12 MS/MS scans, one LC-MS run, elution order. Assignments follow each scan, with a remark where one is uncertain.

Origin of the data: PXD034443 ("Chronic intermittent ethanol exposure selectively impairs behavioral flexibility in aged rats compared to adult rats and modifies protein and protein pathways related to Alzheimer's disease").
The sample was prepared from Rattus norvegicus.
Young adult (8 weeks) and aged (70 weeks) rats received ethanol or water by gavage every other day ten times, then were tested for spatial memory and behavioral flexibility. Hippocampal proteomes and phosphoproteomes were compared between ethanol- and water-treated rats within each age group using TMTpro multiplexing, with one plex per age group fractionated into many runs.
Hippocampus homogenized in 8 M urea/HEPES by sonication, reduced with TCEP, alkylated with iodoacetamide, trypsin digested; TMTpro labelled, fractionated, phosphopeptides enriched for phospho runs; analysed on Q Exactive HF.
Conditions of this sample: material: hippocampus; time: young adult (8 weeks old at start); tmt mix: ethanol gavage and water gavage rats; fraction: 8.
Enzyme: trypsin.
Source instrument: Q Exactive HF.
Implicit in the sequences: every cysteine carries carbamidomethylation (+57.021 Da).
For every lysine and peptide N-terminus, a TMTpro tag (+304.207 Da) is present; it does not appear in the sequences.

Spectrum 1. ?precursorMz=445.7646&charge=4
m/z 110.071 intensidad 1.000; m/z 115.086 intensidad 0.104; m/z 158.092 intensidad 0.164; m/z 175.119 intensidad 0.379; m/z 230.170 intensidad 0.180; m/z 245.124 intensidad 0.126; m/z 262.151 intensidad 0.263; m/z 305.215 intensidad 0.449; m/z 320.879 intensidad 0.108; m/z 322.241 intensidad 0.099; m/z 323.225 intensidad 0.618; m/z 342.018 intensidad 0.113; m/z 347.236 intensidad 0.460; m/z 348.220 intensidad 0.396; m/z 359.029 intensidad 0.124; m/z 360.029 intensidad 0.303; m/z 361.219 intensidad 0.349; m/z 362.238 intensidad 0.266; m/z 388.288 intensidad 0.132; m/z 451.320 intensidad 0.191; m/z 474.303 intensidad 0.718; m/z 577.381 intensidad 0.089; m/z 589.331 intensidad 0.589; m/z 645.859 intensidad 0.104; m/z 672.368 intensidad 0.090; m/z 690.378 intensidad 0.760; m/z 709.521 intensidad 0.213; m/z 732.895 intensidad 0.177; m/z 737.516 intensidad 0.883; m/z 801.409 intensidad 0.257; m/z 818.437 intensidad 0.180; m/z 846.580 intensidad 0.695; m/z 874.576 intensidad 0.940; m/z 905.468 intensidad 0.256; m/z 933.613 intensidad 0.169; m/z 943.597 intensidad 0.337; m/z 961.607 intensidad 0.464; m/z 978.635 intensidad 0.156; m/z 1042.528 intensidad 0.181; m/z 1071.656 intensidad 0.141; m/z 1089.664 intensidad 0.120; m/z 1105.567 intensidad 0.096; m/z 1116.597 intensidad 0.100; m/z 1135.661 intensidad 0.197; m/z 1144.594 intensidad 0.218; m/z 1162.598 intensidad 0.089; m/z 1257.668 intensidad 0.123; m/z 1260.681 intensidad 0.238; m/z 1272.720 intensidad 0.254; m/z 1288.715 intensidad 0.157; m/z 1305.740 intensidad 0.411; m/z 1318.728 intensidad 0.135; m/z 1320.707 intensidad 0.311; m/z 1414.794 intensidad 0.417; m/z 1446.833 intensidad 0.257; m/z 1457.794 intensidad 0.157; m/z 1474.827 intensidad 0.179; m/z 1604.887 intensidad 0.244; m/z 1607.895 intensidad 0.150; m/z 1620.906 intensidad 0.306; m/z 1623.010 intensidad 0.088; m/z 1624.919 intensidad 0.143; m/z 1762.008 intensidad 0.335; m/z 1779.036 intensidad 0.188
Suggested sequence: no peptide assigned

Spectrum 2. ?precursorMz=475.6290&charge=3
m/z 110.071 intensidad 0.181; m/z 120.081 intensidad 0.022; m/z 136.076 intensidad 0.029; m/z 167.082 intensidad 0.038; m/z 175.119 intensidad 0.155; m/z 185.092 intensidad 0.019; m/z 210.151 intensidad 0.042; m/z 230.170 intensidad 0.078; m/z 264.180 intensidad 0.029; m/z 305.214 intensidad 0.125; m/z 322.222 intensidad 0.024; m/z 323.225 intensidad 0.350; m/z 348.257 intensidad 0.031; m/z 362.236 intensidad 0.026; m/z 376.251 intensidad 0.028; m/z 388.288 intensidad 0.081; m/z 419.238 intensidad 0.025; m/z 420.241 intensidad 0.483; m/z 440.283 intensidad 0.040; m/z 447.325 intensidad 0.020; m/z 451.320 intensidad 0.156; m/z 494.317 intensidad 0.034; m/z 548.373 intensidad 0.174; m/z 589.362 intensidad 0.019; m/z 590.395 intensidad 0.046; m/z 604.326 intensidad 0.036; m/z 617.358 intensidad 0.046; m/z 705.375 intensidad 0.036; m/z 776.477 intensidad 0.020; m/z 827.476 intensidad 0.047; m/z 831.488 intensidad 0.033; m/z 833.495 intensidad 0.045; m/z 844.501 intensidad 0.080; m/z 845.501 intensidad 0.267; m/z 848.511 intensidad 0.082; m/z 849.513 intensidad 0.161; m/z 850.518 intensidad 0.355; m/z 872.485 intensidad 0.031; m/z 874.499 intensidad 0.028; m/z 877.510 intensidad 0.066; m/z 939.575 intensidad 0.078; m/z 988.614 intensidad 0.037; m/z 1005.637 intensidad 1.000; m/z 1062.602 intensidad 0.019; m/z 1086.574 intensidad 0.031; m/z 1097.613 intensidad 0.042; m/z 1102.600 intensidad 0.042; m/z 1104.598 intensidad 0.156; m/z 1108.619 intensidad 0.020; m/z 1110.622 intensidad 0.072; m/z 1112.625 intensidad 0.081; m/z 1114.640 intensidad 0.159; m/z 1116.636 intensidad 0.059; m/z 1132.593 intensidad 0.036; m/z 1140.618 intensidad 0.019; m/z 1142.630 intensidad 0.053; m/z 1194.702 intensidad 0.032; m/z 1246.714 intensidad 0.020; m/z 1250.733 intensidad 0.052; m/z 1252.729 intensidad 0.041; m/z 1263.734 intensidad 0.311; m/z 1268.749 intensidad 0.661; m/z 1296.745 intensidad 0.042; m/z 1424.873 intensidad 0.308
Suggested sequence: DPSTLKR
Confidence: speculative, 30%
Alternative assignments: something unlisted [fair, 70%]
Fragment assignments: {"y1 +R": 175.12, "y6": 1005.64, "b1 +D": 420.24, "b3 +PS": 604.33, "b4 +T": 705.38, "y2-NH3": 590.40, "y6-NH3": 988.61, "y6-H2O++": 494.32, "prec": 1424.87, "cleaved tag": 305.21}

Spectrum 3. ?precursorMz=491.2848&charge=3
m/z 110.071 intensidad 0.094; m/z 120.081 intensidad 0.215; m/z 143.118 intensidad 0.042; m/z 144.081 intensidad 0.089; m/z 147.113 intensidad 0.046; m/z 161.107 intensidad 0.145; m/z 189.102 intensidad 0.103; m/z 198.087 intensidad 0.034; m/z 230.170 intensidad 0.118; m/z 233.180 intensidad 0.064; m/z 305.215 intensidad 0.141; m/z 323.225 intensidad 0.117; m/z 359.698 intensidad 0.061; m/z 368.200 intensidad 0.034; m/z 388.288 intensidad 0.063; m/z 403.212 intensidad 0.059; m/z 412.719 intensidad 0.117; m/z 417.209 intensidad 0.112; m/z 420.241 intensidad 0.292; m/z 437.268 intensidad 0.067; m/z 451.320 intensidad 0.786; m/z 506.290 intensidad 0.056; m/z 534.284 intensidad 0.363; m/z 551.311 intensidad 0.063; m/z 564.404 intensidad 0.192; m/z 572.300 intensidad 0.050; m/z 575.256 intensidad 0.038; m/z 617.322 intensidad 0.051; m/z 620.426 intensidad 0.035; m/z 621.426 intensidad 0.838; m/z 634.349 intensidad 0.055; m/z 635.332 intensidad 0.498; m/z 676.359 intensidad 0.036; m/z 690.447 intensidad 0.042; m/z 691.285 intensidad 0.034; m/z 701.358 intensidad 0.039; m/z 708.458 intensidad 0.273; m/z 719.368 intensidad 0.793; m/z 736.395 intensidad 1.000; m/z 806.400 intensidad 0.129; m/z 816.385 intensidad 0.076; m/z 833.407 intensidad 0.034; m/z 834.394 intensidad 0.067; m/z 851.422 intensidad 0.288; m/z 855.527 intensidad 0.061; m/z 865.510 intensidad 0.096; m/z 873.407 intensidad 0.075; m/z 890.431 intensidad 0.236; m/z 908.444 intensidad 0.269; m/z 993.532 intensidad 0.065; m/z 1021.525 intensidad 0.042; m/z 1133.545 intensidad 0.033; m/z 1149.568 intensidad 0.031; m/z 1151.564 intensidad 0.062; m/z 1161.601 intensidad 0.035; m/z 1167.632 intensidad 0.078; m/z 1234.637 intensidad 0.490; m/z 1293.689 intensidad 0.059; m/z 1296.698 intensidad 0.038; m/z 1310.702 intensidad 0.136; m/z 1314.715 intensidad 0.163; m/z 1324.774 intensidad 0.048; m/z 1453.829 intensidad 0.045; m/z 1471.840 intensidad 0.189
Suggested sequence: DNTWSLK
Confidence: fair, 70%
Alternative assignments: something unlisted [speculative, 30%]
Fragment assignments: {"y1 +K": 451.32, "y2 +L": 564.40, "b1 +D": 420.24, "b2 +N": 534.28, "b3 +T": 635.33, "b5 +WS": 908.44, "b6 +L": 1021.53, "b3-H2O": 617.32, "b5-H2O": 890.43, "a2": 506.29, "a6": 993.53, "prec": 1471.84, "cleaved tag": 305.22}

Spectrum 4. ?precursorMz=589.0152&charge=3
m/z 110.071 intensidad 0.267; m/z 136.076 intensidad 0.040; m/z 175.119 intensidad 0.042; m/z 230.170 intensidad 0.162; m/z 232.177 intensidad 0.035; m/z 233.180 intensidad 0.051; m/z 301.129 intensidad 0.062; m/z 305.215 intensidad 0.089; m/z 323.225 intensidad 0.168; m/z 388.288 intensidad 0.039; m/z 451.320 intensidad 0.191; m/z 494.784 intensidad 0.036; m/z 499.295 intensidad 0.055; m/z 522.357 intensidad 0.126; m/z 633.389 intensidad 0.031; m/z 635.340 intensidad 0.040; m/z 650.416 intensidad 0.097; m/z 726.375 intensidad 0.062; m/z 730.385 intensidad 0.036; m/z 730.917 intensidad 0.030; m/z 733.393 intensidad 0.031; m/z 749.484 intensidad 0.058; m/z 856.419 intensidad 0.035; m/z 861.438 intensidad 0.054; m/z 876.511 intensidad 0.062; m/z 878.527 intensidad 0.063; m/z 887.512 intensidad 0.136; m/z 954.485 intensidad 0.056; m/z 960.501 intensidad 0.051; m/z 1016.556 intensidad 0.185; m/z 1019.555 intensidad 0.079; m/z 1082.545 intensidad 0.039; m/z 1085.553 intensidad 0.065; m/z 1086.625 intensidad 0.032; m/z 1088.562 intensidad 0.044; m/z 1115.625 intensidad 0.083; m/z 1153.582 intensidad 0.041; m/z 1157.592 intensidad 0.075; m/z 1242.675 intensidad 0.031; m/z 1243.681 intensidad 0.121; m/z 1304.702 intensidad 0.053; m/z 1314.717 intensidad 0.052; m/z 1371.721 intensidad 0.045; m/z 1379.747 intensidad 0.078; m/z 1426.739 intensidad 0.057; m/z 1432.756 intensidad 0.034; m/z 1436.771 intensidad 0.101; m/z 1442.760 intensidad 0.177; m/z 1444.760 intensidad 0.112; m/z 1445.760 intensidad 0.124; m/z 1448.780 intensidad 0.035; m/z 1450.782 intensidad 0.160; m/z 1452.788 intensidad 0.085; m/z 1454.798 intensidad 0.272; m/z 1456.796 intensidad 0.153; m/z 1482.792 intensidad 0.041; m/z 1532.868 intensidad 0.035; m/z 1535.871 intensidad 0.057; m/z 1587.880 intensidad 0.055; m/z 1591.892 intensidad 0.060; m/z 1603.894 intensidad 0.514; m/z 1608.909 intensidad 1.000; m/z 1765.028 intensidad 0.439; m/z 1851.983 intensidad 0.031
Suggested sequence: not identified

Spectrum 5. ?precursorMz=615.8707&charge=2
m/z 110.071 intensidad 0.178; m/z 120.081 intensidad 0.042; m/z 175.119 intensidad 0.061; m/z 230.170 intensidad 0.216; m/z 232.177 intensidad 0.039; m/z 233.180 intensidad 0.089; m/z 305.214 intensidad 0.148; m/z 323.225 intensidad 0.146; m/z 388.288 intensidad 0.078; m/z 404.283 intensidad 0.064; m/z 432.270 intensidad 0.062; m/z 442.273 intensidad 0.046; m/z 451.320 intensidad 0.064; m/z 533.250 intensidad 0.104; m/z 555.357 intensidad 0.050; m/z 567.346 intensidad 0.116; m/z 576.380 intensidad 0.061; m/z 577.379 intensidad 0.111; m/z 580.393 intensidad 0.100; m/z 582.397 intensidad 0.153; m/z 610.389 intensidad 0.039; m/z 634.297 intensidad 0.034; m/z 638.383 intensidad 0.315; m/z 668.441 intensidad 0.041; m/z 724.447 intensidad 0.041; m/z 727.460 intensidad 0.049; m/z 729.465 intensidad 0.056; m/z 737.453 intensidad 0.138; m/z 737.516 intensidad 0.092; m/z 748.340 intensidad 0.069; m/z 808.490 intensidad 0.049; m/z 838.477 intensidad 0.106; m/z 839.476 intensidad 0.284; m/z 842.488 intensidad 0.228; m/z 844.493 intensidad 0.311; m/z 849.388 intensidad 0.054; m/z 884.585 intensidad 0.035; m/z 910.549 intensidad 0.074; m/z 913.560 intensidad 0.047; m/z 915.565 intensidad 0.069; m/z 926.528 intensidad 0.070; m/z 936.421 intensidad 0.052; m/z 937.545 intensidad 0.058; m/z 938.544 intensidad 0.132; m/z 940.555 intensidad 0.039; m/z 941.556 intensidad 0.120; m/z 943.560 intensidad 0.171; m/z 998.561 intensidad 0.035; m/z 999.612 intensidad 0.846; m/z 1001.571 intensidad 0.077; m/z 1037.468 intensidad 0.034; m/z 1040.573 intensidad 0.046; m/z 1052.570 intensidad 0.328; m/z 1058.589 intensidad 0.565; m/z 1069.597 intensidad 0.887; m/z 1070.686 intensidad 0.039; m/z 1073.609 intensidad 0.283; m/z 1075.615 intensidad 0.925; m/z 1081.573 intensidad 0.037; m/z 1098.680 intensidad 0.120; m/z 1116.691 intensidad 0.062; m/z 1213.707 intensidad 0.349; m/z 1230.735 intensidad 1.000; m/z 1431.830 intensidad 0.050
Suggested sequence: none found

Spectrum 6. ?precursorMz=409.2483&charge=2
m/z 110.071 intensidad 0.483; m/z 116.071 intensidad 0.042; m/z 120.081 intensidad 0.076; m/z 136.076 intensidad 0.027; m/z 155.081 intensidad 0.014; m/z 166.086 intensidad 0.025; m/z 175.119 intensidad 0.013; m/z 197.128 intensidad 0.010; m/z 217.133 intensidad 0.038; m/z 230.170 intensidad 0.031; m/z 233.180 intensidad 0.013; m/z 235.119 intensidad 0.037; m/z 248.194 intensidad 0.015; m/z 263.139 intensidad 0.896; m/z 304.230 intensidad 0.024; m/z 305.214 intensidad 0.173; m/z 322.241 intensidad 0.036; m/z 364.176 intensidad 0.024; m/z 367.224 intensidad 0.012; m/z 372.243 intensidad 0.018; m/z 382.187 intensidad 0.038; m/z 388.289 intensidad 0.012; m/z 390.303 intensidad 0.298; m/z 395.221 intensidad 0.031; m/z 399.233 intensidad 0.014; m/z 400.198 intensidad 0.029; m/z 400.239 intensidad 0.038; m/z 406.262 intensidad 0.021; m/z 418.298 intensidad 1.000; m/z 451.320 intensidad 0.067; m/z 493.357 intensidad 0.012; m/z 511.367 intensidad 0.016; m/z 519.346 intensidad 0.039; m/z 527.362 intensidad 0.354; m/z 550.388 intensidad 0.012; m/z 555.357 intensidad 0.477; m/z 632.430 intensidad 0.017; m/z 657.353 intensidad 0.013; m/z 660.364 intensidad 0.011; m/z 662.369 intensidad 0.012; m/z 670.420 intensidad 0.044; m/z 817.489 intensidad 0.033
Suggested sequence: not identified

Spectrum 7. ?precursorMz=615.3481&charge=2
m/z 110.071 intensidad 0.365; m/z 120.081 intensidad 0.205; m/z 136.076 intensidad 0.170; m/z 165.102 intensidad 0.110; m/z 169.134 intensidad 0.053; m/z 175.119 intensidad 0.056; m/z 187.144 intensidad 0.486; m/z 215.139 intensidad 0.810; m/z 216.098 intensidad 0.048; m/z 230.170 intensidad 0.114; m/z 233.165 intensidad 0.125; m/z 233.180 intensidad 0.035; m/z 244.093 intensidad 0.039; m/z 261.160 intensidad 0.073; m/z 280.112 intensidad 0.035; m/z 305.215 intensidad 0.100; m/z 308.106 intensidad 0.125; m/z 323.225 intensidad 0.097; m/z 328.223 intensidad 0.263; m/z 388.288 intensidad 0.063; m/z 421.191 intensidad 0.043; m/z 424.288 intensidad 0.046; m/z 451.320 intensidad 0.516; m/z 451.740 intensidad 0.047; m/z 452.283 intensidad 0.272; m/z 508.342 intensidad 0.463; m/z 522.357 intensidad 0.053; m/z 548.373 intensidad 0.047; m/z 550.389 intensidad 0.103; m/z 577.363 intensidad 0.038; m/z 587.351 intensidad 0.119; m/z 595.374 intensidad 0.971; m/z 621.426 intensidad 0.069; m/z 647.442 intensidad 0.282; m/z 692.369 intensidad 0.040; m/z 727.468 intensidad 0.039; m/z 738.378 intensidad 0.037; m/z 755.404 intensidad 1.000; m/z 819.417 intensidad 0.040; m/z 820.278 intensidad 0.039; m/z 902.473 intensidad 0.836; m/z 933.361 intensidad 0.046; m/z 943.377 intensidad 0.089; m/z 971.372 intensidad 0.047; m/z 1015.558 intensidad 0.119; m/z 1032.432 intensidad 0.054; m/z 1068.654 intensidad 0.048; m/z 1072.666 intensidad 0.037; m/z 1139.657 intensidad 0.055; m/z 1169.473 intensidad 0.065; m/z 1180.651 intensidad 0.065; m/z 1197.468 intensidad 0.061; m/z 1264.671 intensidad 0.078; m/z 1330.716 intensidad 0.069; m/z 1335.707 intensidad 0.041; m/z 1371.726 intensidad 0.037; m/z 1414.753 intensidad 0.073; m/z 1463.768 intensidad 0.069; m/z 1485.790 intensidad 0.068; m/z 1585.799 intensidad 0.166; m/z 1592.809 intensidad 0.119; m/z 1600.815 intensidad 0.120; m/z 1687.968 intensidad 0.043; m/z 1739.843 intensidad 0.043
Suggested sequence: no confident match

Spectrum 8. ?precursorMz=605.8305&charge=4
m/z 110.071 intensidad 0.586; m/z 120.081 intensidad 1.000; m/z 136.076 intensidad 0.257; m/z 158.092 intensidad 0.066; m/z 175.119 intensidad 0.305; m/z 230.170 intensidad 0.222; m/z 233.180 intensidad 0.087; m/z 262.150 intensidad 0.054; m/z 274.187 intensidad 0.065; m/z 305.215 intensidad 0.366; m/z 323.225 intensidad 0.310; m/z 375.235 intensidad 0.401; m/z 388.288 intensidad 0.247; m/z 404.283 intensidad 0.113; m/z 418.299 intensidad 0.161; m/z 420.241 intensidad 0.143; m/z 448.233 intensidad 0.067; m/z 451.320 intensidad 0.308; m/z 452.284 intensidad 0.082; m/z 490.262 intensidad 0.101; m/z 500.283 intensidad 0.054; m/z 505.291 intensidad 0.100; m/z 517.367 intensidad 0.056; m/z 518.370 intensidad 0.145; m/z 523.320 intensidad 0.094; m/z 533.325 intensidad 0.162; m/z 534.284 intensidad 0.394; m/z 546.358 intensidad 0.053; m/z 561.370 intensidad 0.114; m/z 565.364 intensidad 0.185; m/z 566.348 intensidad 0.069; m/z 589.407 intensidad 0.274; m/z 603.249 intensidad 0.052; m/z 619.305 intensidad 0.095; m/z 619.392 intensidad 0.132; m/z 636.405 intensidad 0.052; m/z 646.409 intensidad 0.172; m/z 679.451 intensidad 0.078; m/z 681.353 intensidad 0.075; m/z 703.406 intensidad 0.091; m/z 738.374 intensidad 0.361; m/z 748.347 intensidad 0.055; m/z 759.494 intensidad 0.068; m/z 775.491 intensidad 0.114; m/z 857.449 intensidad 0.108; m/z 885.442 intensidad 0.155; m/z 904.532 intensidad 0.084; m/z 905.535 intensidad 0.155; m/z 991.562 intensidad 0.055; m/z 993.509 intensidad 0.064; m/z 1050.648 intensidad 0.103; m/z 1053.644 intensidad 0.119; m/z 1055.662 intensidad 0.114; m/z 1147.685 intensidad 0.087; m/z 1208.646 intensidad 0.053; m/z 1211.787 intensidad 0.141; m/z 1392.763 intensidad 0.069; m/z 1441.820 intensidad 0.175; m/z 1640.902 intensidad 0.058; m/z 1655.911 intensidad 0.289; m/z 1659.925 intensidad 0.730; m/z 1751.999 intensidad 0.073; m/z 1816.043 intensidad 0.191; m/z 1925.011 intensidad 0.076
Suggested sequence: none found
A peptide near this m/z would explain some peaks: FALKEEDISR (3+), giving y1 175.12, y2 262.15, y3 375.24, y4 490.26, b2 523.32, y5 619.31, b3 636.41, y6 748.35, b7 1441.82

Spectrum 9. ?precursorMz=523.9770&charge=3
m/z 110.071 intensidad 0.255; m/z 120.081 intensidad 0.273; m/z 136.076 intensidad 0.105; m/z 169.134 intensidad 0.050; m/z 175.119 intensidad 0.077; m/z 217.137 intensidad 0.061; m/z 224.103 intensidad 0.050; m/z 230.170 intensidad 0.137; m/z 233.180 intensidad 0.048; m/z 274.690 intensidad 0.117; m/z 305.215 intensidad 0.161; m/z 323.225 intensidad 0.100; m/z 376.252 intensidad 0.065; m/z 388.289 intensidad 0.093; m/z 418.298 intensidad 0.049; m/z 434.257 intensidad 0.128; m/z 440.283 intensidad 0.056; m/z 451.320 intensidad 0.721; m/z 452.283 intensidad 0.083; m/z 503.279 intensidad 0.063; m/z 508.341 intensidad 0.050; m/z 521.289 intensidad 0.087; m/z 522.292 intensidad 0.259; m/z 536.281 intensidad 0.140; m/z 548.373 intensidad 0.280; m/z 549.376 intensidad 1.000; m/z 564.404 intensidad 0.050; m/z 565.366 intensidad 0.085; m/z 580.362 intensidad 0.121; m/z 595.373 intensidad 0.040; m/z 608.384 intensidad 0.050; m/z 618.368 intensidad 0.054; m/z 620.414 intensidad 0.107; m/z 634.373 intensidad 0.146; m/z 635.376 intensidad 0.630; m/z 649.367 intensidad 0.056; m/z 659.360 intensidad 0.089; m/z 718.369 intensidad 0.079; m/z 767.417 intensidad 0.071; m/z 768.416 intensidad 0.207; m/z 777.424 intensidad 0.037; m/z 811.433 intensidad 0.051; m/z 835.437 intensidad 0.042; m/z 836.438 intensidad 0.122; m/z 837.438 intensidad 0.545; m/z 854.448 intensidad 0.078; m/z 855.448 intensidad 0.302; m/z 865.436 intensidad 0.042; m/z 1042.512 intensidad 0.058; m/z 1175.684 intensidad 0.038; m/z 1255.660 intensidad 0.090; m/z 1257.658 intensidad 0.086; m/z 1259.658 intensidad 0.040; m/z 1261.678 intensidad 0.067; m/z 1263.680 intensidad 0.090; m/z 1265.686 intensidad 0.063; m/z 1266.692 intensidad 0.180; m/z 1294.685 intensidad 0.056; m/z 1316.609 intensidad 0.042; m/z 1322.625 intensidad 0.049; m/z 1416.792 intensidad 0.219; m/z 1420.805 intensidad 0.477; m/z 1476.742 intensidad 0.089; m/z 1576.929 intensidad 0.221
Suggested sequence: no peptide assigned

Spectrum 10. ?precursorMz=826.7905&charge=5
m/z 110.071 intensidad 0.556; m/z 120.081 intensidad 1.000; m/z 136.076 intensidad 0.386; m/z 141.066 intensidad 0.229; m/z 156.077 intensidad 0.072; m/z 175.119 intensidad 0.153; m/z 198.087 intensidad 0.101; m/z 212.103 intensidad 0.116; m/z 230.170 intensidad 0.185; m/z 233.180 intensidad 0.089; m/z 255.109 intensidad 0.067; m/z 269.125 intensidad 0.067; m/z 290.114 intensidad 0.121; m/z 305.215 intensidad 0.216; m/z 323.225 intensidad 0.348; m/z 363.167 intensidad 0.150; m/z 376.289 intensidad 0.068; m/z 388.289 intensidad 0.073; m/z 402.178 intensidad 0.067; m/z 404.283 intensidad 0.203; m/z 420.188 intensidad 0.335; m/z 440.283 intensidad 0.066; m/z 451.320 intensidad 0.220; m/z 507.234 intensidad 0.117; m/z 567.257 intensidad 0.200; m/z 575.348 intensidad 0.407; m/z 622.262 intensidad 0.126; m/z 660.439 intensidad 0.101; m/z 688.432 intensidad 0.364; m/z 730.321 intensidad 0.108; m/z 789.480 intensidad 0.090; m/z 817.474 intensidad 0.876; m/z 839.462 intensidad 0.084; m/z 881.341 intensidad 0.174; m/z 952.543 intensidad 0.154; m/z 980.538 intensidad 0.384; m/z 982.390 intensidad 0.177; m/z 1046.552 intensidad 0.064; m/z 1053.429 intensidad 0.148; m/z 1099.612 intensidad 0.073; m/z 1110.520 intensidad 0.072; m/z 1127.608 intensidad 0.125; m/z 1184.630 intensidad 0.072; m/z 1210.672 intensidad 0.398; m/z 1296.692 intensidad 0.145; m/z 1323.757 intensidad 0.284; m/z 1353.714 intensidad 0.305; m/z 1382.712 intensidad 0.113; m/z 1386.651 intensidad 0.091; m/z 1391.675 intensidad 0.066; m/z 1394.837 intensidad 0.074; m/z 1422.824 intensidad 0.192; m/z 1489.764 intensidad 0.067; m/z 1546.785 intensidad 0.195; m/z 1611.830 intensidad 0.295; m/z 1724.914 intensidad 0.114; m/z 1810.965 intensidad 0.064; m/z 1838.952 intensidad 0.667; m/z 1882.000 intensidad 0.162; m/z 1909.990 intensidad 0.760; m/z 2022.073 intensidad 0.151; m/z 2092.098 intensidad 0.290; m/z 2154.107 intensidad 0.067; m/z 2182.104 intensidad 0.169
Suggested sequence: unidentified

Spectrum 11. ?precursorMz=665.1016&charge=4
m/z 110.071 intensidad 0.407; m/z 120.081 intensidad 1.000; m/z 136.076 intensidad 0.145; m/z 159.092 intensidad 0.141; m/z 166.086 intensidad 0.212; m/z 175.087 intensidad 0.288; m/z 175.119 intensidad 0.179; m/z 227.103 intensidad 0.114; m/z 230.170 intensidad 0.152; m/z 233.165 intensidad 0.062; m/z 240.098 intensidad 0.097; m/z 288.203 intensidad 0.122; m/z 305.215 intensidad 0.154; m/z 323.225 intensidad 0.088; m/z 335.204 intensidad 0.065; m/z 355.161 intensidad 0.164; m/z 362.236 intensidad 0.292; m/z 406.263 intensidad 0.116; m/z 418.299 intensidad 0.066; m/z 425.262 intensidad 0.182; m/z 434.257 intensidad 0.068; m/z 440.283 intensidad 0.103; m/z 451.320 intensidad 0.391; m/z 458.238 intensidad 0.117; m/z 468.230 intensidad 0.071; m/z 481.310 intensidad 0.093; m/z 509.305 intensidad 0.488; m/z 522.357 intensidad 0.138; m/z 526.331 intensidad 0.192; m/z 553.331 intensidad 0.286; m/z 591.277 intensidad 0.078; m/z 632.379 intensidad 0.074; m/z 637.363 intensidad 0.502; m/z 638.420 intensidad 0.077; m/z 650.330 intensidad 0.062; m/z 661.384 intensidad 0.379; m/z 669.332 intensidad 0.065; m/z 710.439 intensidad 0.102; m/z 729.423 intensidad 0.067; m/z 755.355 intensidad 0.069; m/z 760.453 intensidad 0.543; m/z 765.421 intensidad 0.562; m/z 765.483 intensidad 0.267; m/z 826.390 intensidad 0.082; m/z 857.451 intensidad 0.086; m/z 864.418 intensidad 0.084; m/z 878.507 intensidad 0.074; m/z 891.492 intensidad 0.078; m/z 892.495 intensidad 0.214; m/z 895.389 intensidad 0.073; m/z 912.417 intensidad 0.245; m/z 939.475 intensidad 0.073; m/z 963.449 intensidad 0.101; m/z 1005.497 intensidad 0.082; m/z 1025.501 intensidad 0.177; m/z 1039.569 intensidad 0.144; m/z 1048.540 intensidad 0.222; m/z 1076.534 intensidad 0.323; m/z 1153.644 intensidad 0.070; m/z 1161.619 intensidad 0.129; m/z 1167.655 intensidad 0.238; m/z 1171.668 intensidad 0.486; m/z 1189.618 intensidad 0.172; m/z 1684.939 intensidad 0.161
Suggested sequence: none found

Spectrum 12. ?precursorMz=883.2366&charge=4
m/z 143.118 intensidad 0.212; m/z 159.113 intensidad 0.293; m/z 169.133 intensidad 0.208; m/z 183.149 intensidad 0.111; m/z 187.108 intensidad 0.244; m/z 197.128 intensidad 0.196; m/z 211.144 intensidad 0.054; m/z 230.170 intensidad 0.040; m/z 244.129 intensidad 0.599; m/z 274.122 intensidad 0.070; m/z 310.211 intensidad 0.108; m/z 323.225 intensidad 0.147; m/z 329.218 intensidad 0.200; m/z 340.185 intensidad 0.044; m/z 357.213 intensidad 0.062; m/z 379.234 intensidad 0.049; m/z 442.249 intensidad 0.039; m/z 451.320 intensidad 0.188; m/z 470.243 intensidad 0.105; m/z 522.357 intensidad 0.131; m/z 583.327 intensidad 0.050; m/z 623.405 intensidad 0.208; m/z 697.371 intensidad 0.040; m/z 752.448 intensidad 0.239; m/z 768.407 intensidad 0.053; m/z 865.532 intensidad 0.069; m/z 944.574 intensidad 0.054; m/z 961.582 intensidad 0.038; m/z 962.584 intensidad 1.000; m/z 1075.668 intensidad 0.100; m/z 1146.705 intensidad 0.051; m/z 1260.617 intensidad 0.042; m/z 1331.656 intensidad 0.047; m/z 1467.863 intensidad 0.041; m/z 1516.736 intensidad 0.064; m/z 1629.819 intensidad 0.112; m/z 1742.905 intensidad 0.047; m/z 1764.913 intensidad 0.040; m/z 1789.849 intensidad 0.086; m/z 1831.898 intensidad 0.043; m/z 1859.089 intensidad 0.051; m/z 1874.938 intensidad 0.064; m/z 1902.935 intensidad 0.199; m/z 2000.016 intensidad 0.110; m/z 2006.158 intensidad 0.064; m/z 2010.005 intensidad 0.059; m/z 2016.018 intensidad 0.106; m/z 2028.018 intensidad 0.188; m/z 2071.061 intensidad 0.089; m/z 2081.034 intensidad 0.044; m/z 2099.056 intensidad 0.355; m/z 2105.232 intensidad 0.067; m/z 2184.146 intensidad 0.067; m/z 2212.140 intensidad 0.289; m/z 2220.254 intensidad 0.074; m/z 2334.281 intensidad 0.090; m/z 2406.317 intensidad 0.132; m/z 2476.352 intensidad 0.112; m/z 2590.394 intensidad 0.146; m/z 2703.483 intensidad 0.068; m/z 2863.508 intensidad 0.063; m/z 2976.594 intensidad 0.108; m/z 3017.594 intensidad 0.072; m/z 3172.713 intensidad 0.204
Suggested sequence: SVGIPVLCLNAADDVFSPSHAIPIETAK
Confidence: good, 90%
Organism: Rattus norvegicus
Fragment assignments: {"y1 +K": 451.32, "y2 +A": 522.36, "y3 +T": 623.41, "y4 +E": 752.45, "y5 +I": 865.53, "y6 +P": 962.58, "y7 +I": 1075.67, "y8 +A": 1146.71, "y6-H2O": 944.57, "internal IPV": 310.21, "internal PIE": 340.19, "internal PVLC": 470.24, "internal PVLCL": 583.33, "internal PVLCLN": 697.37}